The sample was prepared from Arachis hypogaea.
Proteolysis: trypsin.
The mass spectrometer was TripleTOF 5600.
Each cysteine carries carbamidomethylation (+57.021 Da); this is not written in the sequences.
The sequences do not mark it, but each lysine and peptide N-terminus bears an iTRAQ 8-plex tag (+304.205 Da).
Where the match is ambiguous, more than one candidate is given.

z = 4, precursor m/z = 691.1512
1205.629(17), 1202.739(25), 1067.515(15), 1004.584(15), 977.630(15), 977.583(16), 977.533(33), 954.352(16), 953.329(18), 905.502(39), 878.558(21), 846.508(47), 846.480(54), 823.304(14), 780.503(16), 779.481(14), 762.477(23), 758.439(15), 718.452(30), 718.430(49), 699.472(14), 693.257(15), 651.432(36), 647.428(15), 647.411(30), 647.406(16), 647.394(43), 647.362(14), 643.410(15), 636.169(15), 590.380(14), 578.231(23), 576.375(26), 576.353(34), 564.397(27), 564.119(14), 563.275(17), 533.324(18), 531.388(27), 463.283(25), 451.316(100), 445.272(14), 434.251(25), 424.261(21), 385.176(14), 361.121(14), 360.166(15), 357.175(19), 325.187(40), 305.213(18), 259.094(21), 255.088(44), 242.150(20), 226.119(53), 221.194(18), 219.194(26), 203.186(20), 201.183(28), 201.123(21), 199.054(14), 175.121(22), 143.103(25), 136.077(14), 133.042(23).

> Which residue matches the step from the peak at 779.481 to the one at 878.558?
The two peaks differ by 99.077; this matches valine (V), residue mass 99.068.

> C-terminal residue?
K, lysine.

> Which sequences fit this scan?
GTLAAQMIDLQLPQVVQSLK
P(correct): 99%

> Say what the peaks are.
305.213 [cleaved tag] | 325.187 [int. PQV] | 357.175 [int. DLQ] | 445.272 [b2-H2O] | 451.316 [y1] | 463.283 [b2] | 564.397 [y2] | 576.375 [b3] | 647.406 [b4] | 651.432 [y3] | 718.430 [b5] | 762.477 [y4-NH3] | 779.481 [y4] | 846.508 [b6] | 878.558 [y5] | 977.533 [b7] | 977.630 [y6] | 1202.739 [y8] | 1205.629 [b9]

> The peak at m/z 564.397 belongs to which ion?
What appears at m/z 564.397 is y2, namely the last 2 residues (LK), charge 1+.

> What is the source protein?
V-type proton ATPase subunit H (Ahy_B05g079468, A0A444Z9X8), residues 315 to 334 (not unique: other genes encoding it, 1).

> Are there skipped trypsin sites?
It has none.

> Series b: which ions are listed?
b2, b3, b4, b5, b6, b7 and b9.